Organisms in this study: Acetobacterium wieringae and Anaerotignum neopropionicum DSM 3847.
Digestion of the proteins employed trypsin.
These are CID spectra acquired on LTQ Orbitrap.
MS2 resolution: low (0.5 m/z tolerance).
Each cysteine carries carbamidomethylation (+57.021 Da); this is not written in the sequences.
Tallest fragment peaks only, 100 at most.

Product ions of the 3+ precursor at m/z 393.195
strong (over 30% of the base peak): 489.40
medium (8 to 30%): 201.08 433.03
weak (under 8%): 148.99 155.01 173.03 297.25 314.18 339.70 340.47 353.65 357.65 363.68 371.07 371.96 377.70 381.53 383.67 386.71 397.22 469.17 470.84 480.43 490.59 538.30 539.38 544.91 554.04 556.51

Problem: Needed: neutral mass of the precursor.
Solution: 1176.563 Da, obtained as 3 × (m/z − 1.00728).

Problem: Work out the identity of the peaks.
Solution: y5 2+ = 353.65 | y7 2+ = 433.03 | y8 2+ = 489.40 | y9 2+ = 554.04 | b2 = 201.08 | a2 = 173.03

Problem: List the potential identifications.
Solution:
1) AEIASHQMYK | high, 99%